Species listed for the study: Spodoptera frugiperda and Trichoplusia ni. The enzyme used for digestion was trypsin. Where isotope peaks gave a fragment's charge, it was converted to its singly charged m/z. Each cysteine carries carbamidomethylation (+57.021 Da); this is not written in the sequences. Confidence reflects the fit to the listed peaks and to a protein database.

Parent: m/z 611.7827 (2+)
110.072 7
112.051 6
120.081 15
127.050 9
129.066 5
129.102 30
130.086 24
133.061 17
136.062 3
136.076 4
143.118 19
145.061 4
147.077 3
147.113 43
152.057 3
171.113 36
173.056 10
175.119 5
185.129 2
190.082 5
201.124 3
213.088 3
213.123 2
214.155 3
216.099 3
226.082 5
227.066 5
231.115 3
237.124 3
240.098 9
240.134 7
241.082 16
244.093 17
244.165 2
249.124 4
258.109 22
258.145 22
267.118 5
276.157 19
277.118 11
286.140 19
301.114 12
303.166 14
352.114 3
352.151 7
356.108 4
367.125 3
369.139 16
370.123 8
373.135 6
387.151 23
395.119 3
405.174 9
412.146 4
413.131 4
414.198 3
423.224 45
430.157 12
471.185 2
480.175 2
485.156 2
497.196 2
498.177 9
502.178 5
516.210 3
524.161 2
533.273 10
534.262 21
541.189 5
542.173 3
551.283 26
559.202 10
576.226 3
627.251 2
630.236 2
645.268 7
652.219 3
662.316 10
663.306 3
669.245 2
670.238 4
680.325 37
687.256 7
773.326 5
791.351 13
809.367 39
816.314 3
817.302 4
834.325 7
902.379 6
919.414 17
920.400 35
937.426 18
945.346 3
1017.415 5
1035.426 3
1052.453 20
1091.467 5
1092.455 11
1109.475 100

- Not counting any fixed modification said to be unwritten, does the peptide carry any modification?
  The answer is no.

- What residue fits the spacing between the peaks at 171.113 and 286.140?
  The difference is 115.027, which corresponds to aspartate (D), residue mass 115.027.

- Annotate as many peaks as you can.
  immonium F: 120.08
y1-H2O: 129.10
y1-NH3: 130.09
a2: 143.12
GD-CO internal: 145.06
y1: 147.11
b2: 171.11
GD internal: 173.06
DQ-CO internal: 216.10
QE-H2O internal: 240.10
DQ internal: 244.09
FE-CO internal: 249.12
QE internal: 258.11
a3: 258.15
y2: 276.16
FE internal: 277.12
b3: 286.14
GDQ internal: 301.11
QEE-H2O internal: 369.14
DQE internal: 373.14
QEE internal: 387.15
EQF internal: 405.17
b4: 414.20
y3: 423.22
GDQE internal: 430.16
DQEE internal: 502.18
y4-H2O: 533.27
y4-NH3: 534.26
y4: 551.28
y5-H2O: 662.32
y5: 680.33
y6-H2O: 791.35
y6: 809.37
y7-H2O: 919.41
y7-NH3: 920.40
y7: 937.43
y8-NH3: 1035.43
y8: 1052.45
y9-H2O: 1091.47
y9-NH3: 1092.46
y9: 1109.48

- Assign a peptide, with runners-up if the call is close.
  IGDQEEQFEK [near certain, 99%]

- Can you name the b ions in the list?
  b2, b3 and b4.

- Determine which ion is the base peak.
  That's y9 at m/z 1109.475, in other words the last 9 residues (GDQEEQFEK), charge 1+.